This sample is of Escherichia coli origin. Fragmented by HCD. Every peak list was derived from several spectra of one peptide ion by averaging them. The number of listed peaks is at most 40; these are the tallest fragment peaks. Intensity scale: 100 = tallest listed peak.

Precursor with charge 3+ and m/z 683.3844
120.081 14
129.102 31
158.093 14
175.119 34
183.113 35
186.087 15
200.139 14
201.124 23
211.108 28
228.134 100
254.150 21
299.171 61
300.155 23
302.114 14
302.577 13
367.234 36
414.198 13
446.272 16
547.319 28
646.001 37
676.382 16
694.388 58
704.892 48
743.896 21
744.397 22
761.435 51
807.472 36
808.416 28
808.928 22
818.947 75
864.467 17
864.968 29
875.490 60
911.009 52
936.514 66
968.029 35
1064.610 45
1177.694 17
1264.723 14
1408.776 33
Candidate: LNALDIGSSLKEIFTASLR
Match probability: 99%
Mods: none
Elemental formula: C91H154N24O29
Explained intensity: 78%
Bond coverage: 16 of 18
Peak identities:
b2	228.13
y15++	818.95
y8	936.51
b3	299.17
y16++	875.49
y6	694.39
y17++	911.01
y14++	761.44
y13++	704.89
y9	1064.61
y7	807.47
int(SL-H2O)	183.11
y18++	968.03
y1	175.12
y13	1408.78
b2-NH3	211.11
y5	547.32
int(SL)	201.12
int(ALD)	300.16
y10	1177.69
y12++	676.38
y4	446.27
int(NA)	186.09
y11	1264.72
a2	200.14
immonium F	120.08
y1-NH3	158.09
int(NALD)	414.20